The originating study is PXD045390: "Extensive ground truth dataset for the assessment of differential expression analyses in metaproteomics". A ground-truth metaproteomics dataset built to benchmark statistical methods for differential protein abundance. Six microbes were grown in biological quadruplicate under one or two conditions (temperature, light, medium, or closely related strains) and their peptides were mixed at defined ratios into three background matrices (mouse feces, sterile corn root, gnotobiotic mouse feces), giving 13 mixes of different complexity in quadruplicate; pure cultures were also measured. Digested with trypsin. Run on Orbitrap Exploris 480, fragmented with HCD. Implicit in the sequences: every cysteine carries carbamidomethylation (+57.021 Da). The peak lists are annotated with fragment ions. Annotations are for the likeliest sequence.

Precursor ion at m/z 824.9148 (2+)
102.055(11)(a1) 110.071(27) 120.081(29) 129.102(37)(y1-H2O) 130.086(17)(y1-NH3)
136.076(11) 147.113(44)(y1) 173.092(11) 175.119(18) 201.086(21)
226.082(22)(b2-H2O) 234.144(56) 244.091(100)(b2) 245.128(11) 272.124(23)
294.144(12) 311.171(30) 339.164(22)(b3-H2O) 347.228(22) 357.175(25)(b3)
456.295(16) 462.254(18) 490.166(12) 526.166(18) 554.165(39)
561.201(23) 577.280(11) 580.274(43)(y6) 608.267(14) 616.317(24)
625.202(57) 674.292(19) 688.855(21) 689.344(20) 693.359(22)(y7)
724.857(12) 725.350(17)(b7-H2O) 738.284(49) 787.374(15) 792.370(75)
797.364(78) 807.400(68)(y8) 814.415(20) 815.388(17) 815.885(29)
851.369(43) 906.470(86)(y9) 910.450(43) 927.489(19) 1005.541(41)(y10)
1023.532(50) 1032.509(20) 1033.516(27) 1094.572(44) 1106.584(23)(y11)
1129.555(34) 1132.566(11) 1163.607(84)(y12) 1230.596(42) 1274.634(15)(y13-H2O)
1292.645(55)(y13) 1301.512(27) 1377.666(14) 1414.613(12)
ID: ENIEGTVVNIGSMSAK (0.99)
Matched intensity: 37%
Cleavages seen: 10 of 15
Measured neutral mass: 1647.815 Da
Order not fixed by the main ion series: E1-N2, G11-A15